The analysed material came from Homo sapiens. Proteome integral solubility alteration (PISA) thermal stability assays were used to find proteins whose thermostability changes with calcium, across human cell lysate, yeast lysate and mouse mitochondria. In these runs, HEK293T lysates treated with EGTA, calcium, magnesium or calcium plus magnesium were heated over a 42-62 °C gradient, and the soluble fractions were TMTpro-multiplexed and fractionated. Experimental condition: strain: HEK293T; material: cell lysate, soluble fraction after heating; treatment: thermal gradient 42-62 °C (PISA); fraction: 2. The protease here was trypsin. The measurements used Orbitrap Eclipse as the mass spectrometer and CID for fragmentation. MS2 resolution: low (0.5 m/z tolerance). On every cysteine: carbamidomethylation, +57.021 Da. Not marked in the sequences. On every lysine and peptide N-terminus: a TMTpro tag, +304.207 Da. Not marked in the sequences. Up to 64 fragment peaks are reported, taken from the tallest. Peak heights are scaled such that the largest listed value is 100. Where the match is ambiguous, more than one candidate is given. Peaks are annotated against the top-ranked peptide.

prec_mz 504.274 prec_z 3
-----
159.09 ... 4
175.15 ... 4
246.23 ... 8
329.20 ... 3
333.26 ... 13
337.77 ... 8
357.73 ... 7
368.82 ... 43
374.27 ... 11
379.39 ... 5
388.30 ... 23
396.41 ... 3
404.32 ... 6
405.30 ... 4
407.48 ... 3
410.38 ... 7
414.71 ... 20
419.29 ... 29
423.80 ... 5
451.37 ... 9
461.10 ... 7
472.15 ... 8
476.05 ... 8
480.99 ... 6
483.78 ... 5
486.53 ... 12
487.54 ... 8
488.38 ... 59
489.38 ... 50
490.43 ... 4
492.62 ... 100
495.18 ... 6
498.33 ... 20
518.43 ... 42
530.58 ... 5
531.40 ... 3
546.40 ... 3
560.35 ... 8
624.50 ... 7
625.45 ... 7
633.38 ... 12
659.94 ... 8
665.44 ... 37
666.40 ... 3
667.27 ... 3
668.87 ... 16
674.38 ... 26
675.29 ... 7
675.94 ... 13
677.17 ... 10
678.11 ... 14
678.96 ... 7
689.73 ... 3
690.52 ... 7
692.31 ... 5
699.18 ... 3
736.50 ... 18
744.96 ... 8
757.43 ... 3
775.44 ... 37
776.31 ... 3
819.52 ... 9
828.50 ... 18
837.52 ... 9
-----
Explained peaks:
159.09: immonium W
175.15: y1
246.23: y2
333.26: b3 2+
337.77: y5 2+
368.82: b4 2+
374.27: y3
388.30: y6 2+
404.32: b1
414.71: y7-H2O 2+
419.29: b5 2+
423.80: y7 2+
488.38: y4
498.33: precursor-H2O 3+
518.43: b2
560.35: b7-H2O 2+
633.38: b8 2+
659.94: b9-H2O 2+
665.44: b3
666.40: b3 iso1
668.87: b9 2+
674.38: y5
675.29: y5 iso1
736.50: b4
757.43: y6-H2O
775.44: y6
776.31: y6 iso1
819.52: b5-H2O
828.50: y7-H2O
837.52: b5
Top candidate: VNFATWNQAR
Conf.: 0.99
Explained intensity: 59%
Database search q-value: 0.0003
From protein: General transcription factor IIF subunit 1 (GTF2F1, P35269)
Position in protein: 37-46
Observed mass: 1509.800 Da
Order taken from the database: none